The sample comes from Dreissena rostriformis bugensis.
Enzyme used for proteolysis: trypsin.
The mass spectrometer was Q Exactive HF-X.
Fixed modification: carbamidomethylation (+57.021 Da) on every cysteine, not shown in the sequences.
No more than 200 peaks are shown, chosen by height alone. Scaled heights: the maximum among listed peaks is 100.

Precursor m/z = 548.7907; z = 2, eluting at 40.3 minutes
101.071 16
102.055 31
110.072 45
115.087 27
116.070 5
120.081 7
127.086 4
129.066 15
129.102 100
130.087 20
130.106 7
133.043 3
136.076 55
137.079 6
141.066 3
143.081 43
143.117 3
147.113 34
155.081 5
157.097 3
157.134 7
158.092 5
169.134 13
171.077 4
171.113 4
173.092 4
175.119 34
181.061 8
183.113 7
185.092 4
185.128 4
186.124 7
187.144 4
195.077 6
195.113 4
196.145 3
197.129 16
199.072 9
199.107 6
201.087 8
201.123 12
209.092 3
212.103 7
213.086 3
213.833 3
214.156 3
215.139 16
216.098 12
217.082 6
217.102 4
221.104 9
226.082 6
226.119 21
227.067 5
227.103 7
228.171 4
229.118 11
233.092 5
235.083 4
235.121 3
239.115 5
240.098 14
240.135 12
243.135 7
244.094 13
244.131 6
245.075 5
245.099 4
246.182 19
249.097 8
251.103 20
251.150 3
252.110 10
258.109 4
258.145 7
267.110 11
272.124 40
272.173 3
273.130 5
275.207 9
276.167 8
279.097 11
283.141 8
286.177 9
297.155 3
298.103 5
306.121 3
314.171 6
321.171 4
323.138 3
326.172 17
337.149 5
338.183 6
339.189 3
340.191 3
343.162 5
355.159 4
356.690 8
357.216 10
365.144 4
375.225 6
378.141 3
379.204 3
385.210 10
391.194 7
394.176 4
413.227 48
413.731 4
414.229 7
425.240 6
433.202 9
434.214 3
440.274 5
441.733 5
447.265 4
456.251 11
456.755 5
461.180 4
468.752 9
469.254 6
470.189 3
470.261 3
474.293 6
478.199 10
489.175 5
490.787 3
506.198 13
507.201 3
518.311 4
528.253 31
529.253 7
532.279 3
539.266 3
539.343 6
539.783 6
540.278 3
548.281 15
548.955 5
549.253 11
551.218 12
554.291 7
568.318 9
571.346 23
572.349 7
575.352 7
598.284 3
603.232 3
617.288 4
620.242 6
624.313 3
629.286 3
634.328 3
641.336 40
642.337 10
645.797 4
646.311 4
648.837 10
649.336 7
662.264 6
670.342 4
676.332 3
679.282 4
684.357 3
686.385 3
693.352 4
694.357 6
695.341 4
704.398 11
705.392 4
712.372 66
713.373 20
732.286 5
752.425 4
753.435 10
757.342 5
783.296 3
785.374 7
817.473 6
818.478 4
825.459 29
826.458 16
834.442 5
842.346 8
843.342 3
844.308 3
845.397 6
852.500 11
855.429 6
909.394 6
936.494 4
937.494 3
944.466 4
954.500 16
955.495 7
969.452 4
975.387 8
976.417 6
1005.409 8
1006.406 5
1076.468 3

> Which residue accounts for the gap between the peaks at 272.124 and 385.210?
Between the peaks lies a gap of 113.086, matching leucine or isoleucine (L/I), for which the residue mass is 113.084.

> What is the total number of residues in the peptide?
Residues: 10.

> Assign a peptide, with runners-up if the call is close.
AAELAIDHTR [confident, 99%]

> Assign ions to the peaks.
y(6)+ 712.372, y(3)+ 413.227, imm H 110.072, b(2)+ 143.081, y(5)+ 641.336, b(3)+ 272.124, y(1)+ 175.119, imm E 102.055, y(4)+ 528.253, y(7)+ 825.459, a(2)+ 115.087, y(6)+ isotope 713.373, y(7)+ isotope 826.458, y(8)+ 954.500, b(5)+ 456.251, a(4)+ 357.216, b(4)+ 385.210, y(5)+ isotope 642.337, y(8)-H2O++ 468.752, y(2)+ 276.167, y(6)++ 356.690, y(8)+ isotope 955.495, y(4)+ isotope 529.253, y(3)+ isotope 414.229, int AEL 314.171, a(3)+ 244.131, y(6)-H2O+ 694.357, y(8)-H2O++ isotope 469.254, precursor-H2O++ 539.783, y(1)-NH3+ 158.092, b(3)+ isotope 273.130, y(5)++ 321.171, y(8)-H2O+ 936.494, y(6)-NH3+ 695.341, y(5)-NH3+ 624.313, y(8)-H2O+ isotope 937.494, precursor-NH3++ 540.278, b(7)+ 684.357

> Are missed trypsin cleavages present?
There are none.

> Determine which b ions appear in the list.
b2, b3, b4, b5 and b7.